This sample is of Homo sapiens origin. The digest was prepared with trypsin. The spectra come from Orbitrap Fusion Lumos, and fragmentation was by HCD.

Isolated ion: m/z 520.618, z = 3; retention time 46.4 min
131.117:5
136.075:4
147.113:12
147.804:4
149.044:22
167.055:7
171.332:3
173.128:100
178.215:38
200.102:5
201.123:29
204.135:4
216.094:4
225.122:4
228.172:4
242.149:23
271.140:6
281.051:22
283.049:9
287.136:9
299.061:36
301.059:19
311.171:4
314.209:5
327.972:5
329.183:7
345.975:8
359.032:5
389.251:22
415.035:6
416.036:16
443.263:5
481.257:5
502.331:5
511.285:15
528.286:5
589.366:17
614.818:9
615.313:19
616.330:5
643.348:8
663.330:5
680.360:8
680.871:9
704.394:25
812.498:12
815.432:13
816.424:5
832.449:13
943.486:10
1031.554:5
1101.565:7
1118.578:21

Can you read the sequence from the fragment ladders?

The neutral mass is 1558.832 Da for the 3+ precursor at m/z 520.618.

y ladder as read from the C-terminus, with water plus a proton (19.018) as the base:
y1 147.113: +128.095 = K
y(n) 389.251: +242.138 = maybe E + L/I, or K + N; order not shown
y(n) 502.331: +113.080 = L/I
y(n) 589.366: +87.035 = S
y(n) 704.394: +115.028 = D
y(n) 832.449: +128.055 = Q
y(n) 1031.554: +199.105 = maybe A + Q; order not shown
y(n) 1118.578: +87.024 = S
Spacing between the final y ion and MH+: 441.26 = residues left unassigned

b-ion ladder, read starting at the N-terminus, from a single proton (1.007):
b2 201.123: +200.116 = maybe L/I + S, or T + V; order not shown
b3 314.209: +113.086 = L/I

Between the cleavages of b 314.209 and y 1118.578, by the precursor mass: 128.06 = Q

Sequence with mass gaps: {200.116}LQS{199.105}QDSL{242.138}K. Each L may be isoleucine.

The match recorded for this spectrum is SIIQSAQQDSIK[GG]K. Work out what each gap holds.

SI weighs 200.116, for the gap of 200.116.
AQ weighs 199.096, for the gap of 199.105.
K[GG] weighs 242.138, for the gap of 242.138.
Calculated mass 1558.831 Da; observed 1558.832 Da.

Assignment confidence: 98%
Fragment assignments: 147.113 (y1); 173.128 (a2); 200.102 (internal-AQ); 201.123 (b2); 242.149 (internal-IQ); 287.136 (internal-QSA); 311.171 (internal-IQS-H2O); 314.209 (b3); 329.183 (internal-IQS); 389.251 (y2); 443.263 (internal-SIK[GG]); 502.331 (y3); 511.285 (b5-H2O); 589.366 (y4); 614.818 (y10-H2O(2+)); 615.313 (y10-NH3(2+)); 680.360 (y11(2+)); 704.394 (y5); 815.432 (y6-NH3); 832.449 (y6); 943.486 (y7-NH3); 1031.554 (y8); 1118.578 (y9)